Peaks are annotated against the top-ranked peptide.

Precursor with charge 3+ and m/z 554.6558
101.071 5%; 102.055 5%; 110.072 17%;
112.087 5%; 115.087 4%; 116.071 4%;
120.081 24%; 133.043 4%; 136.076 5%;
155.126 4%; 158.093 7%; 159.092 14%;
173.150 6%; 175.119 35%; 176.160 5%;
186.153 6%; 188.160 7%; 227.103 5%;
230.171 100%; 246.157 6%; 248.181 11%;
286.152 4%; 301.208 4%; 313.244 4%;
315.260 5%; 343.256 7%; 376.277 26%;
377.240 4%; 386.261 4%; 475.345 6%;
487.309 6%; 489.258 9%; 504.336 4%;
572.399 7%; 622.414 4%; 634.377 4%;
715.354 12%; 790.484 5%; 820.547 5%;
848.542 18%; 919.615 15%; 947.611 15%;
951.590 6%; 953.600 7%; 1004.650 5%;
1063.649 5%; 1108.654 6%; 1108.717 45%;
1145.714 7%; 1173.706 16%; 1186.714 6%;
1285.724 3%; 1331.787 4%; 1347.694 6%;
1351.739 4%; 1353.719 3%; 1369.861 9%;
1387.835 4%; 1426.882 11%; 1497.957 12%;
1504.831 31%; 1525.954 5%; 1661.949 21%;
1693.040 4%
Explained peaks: 175.119 [y1] | 489.258 [y3] | 715.354 [y5] | 1285.724 [y8] | 377.240 [b1] | 848.542 [b3] | 947.611 [b4] | 1173.706 [b6] | 158.093 [y1-NH3] | 286.152 [y2-NH3] | 820.547 [a3] | 919.615 [a4] | 1145.714 [a6] | 1661.949 [precursor] | 101.071 [imm Q] | 102.055 [imm E] | 112.087 [imm R-NH3] | 120.081 [imm F] | 159.092 [imm W] | 230.171 [cleaved tag]
Candidate: (tmt)-FNK(tmt)VPEWQR
Est. probability: 98%
PTMs: a TMT 6/10/11-plex tag on the N-terminus and a TMT 6/10/11-plex tag on K3
Chemical formula: C72[13C]8H122N18[15N]2O18
Precursor mass error: +0.0 ppm
Share of listed intensity explained: 49%
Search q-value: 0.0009
Protein: DnaJ homolog subfamily C member 13 (DNAJC13, O75165)
Residues: 694-702
Measured neutral mass: 1660.946 Da

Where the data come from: Sampled organism(s): Homo sapiens. Recorded for this sample: strain: iPSC line with NKX2-1 GFP and SFTPC tdTomato reporters; material: iPSC-derived alveolar epithelial type 2 cells; genotype: doxycycline-inducible KRAS G12D in AAVS1; extract: whole proteome; tmt mix: doxycycline vs vehicle. Digested with trypsin. Instrument: Q Exactive HF-X. Fragment peaks have been charge-reduced to 1+ wherever their charge could be determined.